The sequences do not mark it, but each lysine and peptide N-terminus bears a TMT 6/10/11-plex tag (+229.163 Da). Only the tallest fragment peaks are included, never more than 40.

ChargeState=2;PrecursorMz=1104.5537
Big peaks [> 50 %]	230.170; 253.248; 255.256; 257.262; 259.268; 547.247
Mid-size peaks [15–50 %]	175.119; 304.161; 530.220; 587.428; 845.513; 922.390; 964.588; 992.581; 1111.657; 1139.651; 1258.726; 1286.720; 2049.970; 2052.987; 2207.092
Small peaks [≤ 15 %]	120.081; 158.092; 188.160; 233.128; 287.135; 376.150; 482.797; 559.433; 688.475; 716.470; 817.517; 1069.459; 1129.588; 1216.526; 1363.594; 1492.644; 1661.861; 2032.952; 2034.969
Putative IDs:
1. KEEFFFPYDNEER - 99%
Modifications: only the fixed ones
Formula: C97[13C]8H148N20[15N]2O30
Share of listed intensity explained: 57%
Source protein: p54 protein (p54, O49927)
Protein's organism: Pisum sativum
Neutral mass: 2207.093 Da
Residues whose order the peaks leave open: P7-D9, N10-E11
Marked peaks:
120.081 → imm(F)
158.092 → y1-NH3
175.119 → y1
230.170 → cleaved tag
287.135 → y2-NH3
304.161 → y2
376.150 → int(PYD)
530.220 → y4-NH3
547.247 → y4
559.433 → a1
587.428 → b1
688.475 → a2
716.470 → b2
817.517 → a3
845.513 → b3
922.390 → y7
964.588 → a4
992.581 → b4
1069.459 → y8
1111.657 → a5
1139.651 → b5
1216.526 → y9
1258.726 → a6
1286.720 → b6
1363.594 → y10
1492.644 → y11
1661.861 → b9

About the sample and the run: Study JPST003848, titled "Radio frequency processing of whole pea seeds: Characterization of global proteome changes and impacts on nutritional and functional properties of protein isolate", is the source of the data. The sample analysed here came from Lathyrus oleraceus subsp. oleraceus. Sample details: material: seed protein isolate. Proteins were subjected to digestion with trypsin. Recorded on Q Exactive.